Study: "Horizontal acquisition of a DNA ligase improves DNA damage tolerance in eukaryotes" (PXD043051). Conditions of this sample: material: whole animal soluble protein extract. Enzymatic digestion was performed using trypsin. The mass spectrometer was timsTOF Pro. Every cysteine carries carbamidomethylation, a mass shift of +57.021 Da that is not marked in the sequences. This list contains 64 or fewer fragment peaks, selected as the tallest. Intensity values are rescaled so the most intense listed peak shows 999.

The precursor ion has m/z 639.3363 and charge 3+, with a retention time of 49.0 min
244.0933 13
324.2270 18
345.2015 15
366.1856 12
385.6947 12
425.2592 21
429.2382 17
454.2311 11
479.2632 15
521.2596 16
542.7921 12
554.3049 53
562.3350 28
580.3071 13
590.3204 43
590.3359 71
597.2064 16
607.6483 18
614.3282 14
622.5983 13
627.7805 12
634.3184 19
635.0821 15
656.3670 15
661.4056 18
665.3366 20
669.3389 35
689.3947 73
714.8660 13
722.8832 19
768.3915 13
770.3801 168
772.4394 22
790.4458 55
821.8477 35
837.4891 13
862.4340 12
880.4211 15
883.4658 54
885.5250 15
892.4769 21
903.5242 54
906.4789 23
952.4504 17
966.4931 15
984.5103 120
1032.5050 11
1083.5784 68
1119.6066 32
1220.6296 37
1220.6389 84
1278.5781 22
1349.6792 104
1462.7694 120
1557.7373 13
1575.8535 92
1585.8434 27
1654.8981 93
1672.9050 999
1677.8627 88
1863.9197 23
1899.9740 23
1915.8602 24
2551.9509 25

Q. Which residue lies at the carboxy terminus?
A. R, arginine.

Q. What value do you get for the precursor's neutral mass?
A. Applying (m/z − 1.00728) × 3 yields 1914.987 Da.

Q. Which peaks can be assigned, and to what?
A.
244.0933	b2
324.2270	internal PLI
385.6947	y6^2
425.2592	y3
454.2311	b4
479.2632	internal IEHV
554.3049	y4
669.3389	y5
689.3947	internal PLIEHV
722.8832	y12-H2O^2
770.3801	y6
862.4340	b15-H2O^2
883.4658	y7
892.4769	y15-NH3^2
966.4931	y8-H2O
984.5103	y8
1083.5784	y9
1220.6389	y10
1349.6792	y11
1462.7694	y12
1575.8535	y13
1654.8981	y14-H2O
1672.9050	y14

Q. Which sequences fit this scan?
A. DQPLIEHVTITDEHIR (0.99)

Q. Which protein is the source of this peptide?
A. Uncharacterized protein (EDS130_LOCUS7697, A0A813WU38, Adineta ricciae), residues 195 to 210; number of other genes with the same peptide: 6.

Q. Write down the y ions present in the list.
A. y3, y4, y5, y6, y7, y8, y9, y10, y11, y12, y13 and y14.

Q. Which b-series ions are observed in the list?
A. b2 and b4.

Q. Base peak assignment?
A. m/z 1672.9050, ion y14, the last 14 residues (PLIEHVTITDEHIR), charge 1+.